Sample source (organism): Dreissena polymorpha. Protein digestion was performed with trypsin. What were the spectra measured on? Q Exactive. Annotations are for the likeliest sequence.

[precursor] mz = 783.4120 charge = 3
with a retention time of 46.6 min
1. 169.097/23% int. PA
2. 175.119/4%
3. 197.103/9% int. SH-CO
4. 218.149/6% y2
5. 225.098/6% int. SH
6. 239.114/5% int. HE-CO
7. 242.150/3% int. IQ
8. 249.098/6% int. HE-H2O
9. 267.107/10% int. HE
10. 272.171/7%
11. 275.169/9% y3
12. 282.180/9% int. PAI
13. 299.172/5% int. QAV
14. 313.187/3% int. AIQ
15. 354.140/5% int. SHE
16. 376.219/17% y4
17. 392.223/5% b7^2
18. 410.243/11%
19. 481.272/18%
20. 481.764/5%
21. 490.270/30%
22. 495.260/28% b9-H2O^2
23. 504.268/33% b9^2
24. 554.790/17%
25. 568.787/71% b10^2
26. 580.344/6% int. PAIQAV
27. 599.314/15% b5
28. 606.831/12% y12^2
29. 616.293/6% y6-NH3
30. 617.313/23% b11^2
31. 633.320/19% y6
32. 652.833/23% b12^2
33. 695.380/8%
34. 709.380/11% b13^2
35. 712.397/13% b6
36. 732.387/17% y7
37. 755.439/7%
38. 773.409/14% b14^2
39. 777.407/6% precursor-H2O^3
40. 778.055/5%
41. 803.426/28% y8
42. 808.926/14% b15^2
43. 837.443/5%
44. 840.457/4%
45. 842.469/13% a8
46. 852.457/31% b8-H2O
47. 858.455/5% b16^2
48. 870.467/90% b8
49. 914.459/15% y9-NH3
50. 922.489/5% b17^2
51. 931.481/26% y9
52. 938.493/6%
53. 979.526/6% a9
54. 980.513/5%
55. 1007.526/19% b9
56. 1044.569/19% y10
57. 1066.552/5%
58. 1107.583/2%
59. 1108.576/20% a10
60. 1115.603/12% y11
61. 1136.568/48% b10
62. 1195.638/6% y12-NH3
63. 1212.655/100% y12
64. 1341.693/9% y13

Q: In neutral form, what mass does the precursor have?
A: Neutral mass = 3 × (m/z − 1.00728) = 2347.214 Da.

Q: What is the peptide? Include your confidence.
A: RLEAELASHEPAIQAVQETGAK [0.99]

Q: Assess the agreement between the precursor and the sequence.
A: +0.4 ppm, based on a calculated m/z of 783.4117.

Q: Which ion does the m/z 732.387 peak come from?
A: The peak at m/z 732.387 is y7: the last 7 residues (VQETGAK), charge 1+.